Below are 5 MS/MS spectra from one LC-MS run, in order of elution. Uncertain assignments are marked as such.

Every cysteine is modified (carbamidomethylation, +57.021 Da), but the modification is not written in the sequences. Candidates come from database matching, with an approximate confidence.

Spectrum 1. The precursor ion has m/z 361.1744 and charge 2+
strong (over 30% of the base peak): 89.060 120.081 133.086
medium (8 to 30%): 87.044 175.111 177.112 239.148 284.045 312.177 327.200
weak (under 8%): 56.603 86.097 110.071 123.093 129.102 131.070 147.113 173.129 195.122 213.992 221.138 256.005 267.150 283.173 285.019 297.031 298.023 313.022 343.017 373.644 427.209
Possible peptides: none found

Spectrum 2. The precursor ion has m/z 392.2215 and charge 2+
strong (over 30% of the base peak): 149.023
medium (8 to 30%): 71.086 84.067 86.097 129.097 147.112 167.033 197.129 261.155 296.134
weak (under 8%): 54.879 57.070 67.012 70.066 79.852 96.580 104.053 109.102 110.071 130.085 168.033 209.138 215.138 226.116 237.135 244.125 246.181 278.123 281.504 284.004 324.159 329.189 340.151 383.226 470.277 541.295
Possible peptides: no confident match

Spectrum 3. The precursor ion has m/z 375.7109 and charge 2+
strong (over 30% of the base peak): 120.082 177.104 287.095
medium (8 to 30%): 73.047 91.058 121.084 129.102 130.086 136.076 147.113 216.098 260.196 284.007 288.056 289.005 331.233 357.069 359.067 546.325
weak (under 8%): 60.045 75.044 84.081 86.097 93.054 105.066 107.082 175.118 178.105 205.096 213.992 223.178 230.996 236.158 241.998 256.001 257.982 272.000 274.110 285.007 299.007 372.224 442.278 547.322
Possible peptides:
#1 GFSQAIK [40%]
Explained peaks: 147.113 [y1]; 260.196 [y2]; 331.233 [y3]; 546.325 [y5]; 205.096 [b2]; 129.102 [y1-H2O]; 130.086 [y1-NH3]; 177.104 [a2]; 216.098 [internal SQ]; 60.045 [immonium S]; 84.081 [immonium K-NH3]; 86.097 [immonium L/I]; 120.082 [immonium F]; 121.084 [immonium F iso1]; 178.105 [a2 iso1]

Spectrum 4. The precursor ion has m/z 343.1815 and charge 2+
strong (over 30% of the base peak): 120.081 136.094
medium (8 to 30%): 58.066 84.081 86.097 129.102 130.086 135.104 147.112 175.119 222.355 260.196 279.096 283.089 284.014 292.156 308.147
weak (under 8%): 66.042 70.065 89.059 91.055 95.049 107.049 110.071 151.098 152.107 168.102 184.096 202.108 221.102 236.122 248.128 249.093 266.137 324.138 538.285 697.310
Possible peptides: unknown

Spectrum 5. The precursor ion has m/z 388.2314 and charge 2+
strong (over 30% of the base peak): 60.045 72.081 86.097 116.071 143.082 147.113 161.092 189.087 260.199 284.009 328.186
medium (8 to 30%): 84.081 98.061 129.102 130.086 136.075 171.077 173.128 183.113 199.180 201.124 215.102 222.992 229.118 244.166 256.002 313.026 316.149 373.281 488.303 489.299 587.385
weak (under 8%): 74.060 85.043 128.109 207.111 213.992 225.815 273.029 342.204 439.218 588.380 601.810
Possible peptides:
#1 STVDLIK [90%]
Mods: none | Stretches of unproven order: S1-T2
Explained peaks: 147.113 [y1]; 260.199 [y2]; 373.281 [y3]; 488.303 [y4]; 587.385 [y5]; 189.087 [b2]; 129.102 [y1-H2O]; 130.086 [y1-NH3]; 171.077 [b2-H2O]; 60.045 [a1]; 161.092 [a2]; 173.128 [internal TV-CO]; 183.113 [internal TV-H2O]; 201.124 [internal TV]; 215.102 [internal VD]; 229.118 [internal DL]; 316.149 [internal TVD]; 328.186 [internal VDL]; 342.204 [internal DLI]; 72.081 [immonium V]; 74.060 [immonium T]; 84.081 [immonium K-NH3]; 86.097 [immonium L/I]

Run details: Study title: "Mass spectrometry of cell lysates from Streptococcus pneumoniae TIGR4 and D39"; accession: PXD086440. Species listed for the study: Streptococcus pneumoniae TIGR4 and Streptococcus pneumoniae D39. Filtered lysates separated on Superdex 75 SEC; fractions 4-5 concentrated (10 kDa cutoff), run on 12% SDS-PAGE, Coomassie-stained bands excised and trypsin-digested; LC-MS/MS on Q Exactive HF. Digestion protease: trypsin. Note that the instrument was Q Exactive HF.